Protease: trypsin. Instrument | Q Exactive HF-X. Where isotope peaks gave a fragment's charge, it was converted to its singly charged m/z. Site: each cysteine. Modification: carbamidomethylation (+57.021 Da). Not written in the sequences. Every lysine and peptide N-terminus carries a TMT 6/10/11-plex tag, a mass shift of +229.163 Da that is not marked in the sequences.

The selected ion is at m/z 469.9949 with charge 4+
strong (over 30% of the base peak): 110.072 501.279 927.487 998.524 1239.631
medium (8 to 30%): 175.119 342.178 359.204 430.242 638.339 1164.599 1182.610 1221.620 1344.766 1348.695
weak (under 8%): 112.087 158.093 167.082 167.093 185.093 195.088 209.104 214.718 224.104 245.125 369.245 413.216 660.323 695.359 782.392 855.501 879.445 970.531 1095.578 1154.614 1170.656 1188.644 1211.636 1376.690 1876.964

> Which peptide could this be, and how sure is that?
1. RPQGGSDAPSGHAAPSR | 0.99

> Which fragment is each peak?
175.119 y1, 359.204 y3, 430.242 y4, 501.279 y5, 638.339 y6, 695.359 y7, 782.392 y8, 879.445 y9, 927.487 b7, 998.524 b8, 1095.578 b9, 1182.610 b10, 1239.631 b11, 1376.690 b12, 158.093 y1-17, 245.125 y2-17, 342.178 y3-17, 413.216 y4-17, 1164.599 b10-18, 1221.620 b11-18, 970.531 a8, 1154.614 a10, 1211.636 a11, 1348.695 a12, 1876.964 precursor, 167.082 internal-PS-18, 167.093 internal-GH-28, 185.093 internal-PS, 195.088 internal-GH, 209.104 internal-HA, 110.072 imm H, 112.087 imm R-17

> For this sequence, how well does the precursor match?
The calculated m/z equals 469.9948; accordingly, the error equals +0.1 ppm.

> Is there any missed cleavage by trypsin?
The peptide contains none.

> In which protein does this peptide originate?
Isoform 2 of Zinc finger protein 414 (ZNF414, Q96IQ9-2), residues 299 to 315.

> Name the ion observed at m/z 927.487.
Assignment for m/z 927.487: b7, i.e. the first 7 residues (RPQGGSD), charge 1+.